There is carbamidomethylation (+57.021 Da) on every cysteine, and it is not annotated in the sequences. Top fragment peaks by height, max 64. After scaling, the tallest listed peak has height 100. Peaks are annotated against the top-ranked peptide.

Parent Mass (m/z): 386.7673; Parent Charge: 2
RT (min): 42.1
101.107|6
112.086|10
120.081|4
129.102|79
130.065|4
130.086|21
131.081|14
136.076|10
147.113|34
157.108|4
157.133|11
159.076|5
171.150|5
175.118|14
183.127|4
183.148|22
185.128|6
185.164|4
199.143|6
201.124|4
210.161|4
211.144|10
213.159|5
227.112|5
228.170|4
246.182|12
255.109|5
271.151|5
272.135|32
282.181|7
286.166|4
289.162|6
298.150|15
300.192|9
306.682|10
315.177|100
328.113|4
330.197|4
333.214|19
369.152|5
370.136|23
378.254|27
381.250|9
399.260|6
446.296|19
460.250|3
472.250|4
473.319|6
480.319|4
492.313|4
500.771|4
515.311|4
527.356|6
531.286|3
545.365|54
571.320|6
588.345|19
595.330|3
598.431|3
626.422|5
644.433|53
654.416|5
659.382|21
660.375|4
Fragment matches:
y1: 147.11
y2: 246.18
y3: 333.21
y4: 446.30
y5: 545.37
y6: 644.43
b2: 228.17
b5: 527.36
b6: 626.42
y1-H2O: 129.10
y1-NH3: 130.09
b2-H2O: 210.16
b2-NH3: 211.14
a1: 101.11
a6: 598.43
prec-NH3^2: 378.25
int. VLS-H2O: 282.18
int. VLS: 300.19
int. VVLS: 399.26
Assignment: KVVLSVK - 99%
Modifications: none
Chemical formula: C36H69N9O9
Precursor error: -2.3 ppm
Backbone bonds with an ion: 6 of 6
Protein: Small ribosomal subunit protein mS35 (RSM24, Q03976)
Location: 199-205
Species: Saccharomyces cerevisiae

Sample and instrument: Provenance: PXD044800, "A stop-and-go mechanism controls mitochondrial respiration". Material from Saccharomyces cerevisiae was analysed. Sample details: material: mitochondria. The digesting enzyme was trypsin. Data were collected on Orbitrap Exploris 480.